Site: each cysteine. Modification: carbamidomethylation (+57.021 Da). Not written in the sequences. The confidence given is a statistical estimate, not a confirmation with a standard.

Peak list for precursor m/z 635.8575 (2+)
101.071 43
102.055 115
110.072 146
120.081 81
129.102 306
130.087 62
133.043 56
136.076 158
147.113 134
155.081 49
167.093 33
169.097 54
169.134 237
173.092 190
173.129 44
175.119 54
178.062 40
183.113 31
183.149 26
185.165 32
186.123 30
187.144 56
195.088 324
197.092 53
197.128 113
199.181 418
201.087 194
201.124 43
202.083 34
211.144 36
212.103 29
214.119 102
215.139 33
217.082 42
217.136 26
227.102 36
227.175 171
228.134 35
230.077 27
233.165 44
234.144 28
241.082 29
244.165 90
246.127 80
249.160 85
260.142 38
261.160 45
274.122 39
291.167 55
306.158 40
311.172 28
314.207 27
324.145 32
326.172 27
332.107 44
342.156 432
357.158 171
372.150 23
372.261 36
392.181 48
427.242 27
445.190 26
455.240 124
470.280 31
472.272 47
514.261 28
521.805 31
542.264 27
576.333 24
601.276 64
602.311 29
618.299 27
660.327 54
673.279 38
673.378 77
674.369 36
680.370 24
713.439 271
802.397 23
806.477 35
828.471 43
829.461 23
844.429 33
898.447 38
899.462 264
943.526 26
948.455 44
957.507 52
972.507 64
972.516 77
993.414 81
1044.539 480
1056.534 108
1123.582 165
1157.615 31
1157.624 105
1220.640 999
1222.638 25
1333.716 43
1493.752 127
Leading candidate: ILSEDPLMKPK, 99%
Modifications: none | Formula: C57H99N13O17S | Error: +0.1 ppm | Explained intensity: 30% | Bond coverage: 8 of 10 | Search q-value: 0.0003
Fragment assignments: E immonium (102.055); y1-H2O (129.102); y1-NH3 (130.087); y1 (147.113); a2 (199.181); b2 (227.175); y2 (244.165); b3 (314.207); internal-DPL (326.172); internal-SED (332.107); y3 (372.261); internal-LSED (445.190); internal-PLMK (470.280); y9-NH3²⁺ (514.261); y6 (713.439); y7 (828.471); b8 (899.462); y8 (957.507); y9 (1044.539); y10 (1157.624)

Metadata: Species sampled: Nematostella vectensis. The sample was digested using trypsin. Recorded on Q Exactive. These are deconvoluted peaks, so an ion of higher charge, the precursor included, can appear at its 1+ m/z.